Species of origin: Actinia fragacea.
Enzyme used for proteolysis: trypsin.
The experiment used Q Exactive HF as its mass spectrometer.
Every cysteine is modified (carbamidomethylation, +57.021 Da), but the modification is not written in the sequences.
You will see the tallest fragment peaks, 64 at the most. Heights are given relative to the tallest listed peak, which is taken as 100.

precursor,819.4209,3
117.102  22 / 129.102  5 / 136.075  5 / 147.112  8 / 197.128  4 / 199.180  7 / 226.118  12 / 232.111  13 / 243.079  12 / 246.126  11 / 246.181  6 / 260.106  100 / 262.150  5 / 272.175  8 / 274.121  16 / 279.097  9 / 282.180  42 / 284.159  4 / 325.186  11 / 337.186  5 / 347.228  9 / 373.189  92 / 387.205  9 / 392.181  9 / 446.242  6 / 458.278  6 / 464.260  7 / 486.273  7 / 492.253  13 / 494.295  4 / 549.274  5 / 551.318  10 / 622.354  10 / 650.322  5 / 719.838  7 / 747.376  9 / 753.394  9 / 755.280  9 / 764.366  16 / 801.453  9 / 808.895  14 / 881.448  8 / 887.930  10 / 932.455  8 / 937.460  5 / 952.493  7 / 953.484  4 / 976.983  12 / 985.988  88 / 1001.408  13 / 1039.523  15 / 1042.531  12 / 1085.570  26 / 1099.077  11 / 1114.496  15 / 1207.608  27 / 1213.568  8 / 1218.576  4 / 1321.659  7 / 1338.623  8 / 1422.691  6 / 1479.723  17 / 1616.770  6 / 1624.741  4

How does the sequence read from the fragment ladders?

The precursor, m/z 819.4209 with charge state 3+, has neutral mass 2455.241 Da.

y ladder from the C-terminus, baseline water + proton = 19.018:
y1 147.112: +128.094 = K
y2 246.181: +99.069 = V
y3 347.228: +101.047 = T
y4 494.295: +147.067 = F
y5 551.318: +57.023 = G
y6 622.354: +71.036 = A
y7 753.394: +131.040 = M
y8 881.448: +128.054 = Q
y9 952.493: +71.045 = A
y10 1039.523: +87.030 = S
y12 1207.608: +168.085 = tentatively A + P, order unknown
y13 1321.659: +114.051 = N
y14 1422.691: +101.032 = T
y15 1479.723: +57.032 = G
y16 1616.770: +137.047 = H
Remainder from the last y ion to MH+: 839.48 = an open gap

b series, N-terminal end first, starting from the mass of a proton (1.007):
b2 260.106: +259.099 = tentatively C(+57.02) + V, or M + Q, order unknown
b3 373.189: +113.083 = L/I
b4 486.273: +113.084 = L/I

Given the precursor mass, the b ion at 486.273 and the y ion at 1616.770 break bonds that are 354.21 apart: an open gap

Together the steps give (259.099 Da)LL(354.21 Da)HGTN(168.085 Da)SAQMAGFTVK, with each open stretch written as its mass. Leu and Ile weigh the same, so both are written L.

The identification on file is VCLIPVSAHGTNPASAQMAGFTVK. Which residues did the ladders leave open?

259.099: VC[Carbamidomethyl], 259.099 by calculation
354.21: PVSA, 354.190 by calculation
168.085: PA, 168.090 by calculation
Peptide mass: 2455.235 Da (calculated).

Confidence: firm, 99%
Ions assigned:
y(1)-H2O 129.102
y(1) 147.112
internal-PV 197.128
a(2) 232.111
internal-CL-CO 246.126
y(2) 246.181
b(2) 260.106
internal-CL 274.121
internal-PVS 284.159
y(3) 347.228
b(3) 373.189
internal-CLI 387.205
a(4) 458.278
b(4) 486.273
internal-PVSAH 492.253
y(4) 494.295
internal-PVSAHG 549.274
y(5) 551.318
y(6) 622.354
y(7) 753.394
y(16)(2+) 808.895
y(8) 881.448
y(18)(2+) 887.930
y(19)(2+) 937.460
y(9) 952.493
y(20)-H2O(2+) 976.983
y(20)(2+) 985.988
y(10) 1039.523
y(21)(2+) 1042.531
y(22)(2+) 1099.077
y(12) 1207.608
y(13) 1321.659
y(14) 1422.691
y(15) 1479.723
y(16) 1616.770
Further peaks fit a co-eluting peptide: DYLYPAVAPYPGTGR, 2+, precursor 820.41. Ions: b(2) 279.097, b(3) 392.181, y(6) 650.322, y(7) 747.376, y(11) 1085.570